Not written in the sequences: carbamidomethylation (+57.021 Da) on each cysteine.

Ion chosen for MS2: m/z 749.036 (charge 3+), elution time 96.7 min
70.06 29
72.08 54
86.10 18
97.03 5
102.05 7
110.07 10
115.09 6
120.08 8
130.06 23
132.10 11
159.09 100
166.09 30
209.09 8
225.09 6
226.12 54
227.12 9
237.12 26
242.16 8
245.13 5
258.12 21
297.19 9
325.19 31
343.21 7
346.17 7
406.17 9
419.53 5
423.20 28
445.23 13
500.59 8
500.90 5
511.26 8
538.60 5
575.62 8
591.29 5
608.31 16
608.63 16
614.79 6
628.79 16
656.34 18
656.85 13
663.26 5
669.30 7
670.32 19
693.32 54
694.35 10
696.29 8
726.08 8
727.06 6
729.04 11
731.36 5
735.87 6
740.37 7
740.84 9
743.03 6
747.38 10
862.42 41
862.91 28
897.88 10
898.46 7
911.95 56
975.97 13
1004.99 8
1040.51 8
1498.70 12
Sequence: HAVHPGESMGGPVELPQVWAF
Posterior probability: 90%
Other possibilities: none in contention
PTMs: none
Formula: C103H149N27O28S
Intensity explained: 64%
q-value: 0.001
Protein match: Membrane protein (aniA, I3R6M2)
Taxon: Haloferax mediterranei
Order not fixed by the main ion series: H1-H4, P5-V13, P16-Q17
Matched peaks: 70.06 immonium P; 72.08 immonium V; 86.10 immonium L/I; 102.05 immonium E; 110.07 immonium H; 120.08 immonium F; 159.09 immonium W; 166.09 y1; 226.12 int PQ; 237.12 y2; 258.12 int WA; 325.19 int PQV; 423.20 y3; 445.23 b4; 511.26 int PQVW; 628.79 b13 2+; 693.32 b14 2+; 740.84 b15-H2O 2+; 743.03 p-H2O 3+; 747.38 y6; 862.42 b17 2+; 911.95 b18 2+; 1004.99 b19 2+; 1040.51 b20 2+; 1498.70 b15

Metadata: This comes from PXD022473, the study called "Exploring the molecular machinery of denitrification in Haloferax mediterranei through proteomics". Sample: Haloferax mediterranei ATCC 33500. The sample: strain: R-4 (ATCC 33500); material: membrane fraction (detergent micelles); genotype: wild type; treatment: anaerobic with 50 mM nitrate (denitrifying); time: 6 days anaerobic incubation; medium: 20% salt water with 0.5% yeast extract; extract: Triton X-100 solubilised membrane proteins; method: reversed-phase peptide LC, positive ESI QTOF, Auto MS/MS. Protease for the digest: trypsin. Ion dissociation was performed by CID.